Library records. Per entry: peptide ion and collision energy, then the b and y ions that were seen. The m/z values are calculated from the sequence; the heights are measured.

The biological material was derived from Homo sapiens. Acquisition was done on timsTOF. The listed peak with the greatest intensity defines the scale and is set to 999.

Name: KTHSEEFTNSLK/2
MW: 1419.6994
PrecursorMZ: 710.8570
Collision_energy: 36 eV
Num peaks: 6
562.3195 601 y5
712.3260 999 b6
960.4421 371 b8
967.4731 460 y8
1054.5051 416 y9
1074.4851 451 b9

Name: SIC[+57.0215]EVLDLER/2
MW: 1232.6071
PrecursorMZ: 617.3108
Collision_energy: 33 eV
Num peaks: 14
201.1234 36 b2
304.1616 104 y2
361.1540 181 b3
417.2456 243 y3
490.1966 99 b4
532.2725 424 y4
589.2650 180 b5
645.3566 743 y5
702.3491 67 b6
744.4250 622 y6
817.3760 33 b7
873.4677 476 y7
1033.4983 999 y8
1146.5823 32 y9

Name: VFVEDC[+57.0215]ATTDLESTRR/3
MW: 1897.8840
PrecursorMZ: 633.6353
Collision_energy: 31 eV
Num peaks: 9
247.1441 800 b2
575.2966 483 y10++
648.3423 251 y5
655.3119 999 y11++
712.8254 397 y12++
761.4265 688 y6
777.3467 701 y13++
826.8809 470 y14++
900.4150 880 y15++